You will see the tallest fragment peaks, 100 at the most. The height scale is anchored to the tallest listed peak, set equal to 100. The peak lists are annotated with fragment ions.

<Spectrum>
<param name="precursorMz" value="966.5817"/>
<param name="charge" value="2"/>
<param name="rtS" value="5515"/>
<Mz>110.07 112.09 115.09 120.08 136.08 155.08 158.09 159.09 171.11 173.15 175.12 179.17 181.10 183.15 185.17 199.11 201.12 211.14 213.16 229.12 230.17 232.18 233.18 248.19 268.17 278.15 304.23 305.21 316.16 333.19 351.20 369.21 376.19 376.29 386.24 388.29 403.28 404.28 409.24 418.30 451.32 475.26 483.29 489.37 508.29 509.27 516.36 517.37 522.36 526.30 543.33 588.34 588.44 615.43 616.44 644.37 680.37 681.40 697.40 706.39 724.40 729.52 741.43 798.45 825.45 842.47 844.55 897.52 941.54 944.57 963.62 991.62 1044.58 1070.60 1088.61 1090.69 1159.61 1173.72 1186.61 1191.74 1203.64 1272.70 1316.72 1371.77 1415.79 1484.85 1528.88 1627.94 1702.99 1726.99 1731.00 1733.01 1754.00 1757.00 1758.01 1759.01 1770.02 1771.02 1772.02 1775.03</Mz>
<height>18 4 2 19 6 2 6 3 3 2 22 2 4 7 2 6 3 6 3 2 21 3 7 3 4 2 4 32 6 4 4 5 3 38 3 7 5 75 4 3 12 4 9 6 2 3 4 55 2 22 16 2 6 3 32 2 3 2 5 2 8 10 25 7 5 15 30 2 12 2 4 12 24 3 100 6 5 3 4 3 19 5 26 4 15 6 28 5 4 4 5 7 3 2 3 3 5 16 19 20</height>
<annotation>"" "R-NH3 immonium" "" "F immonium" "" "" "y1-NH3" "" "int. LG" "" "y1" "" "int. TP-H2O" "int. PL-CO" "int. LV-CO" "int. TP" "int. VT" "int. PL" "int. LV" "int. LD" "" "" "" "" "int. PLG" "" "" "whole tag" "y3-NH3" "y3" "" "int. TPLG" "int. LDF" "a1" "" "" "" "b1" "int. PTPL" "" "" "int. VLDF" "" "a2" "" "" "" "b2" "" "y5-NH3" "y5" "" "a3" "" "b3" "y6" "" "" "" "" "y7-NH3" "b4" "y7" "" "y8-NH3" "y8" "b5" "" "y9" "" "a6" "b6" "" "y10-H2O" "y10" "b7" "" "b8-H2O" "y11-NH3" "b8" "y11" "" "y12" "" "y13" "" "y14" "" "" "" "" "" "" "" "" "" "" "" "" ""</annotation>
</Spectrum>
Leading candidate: (+304.21)-VLVLDFVTPTPLGTR, probability 99%
Mods: a TMTpro tag on the N-terminus | Cleavages seen: 12 of 14 | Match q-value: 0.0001 | Observed mass: 1931.149 Da | Order not shown by the fragments: P11-L12, G13-T14

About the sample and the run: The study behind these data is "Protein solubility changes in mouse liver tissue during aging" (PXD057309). The origin of the sample is Mus musculus. Liver fractions run on short gels, in-gel trypsin digestion, TMT 18-plex labelling, pooled, basic pH reverse-phase offline fractionation, nano C18 acidic LC-MS/MS (90 min) in data-dependent HCD mode. The digesting enzyme was trypsin. The instrument in this experiment was Orbitrap Exploris 480; ions were fragmented by HCD.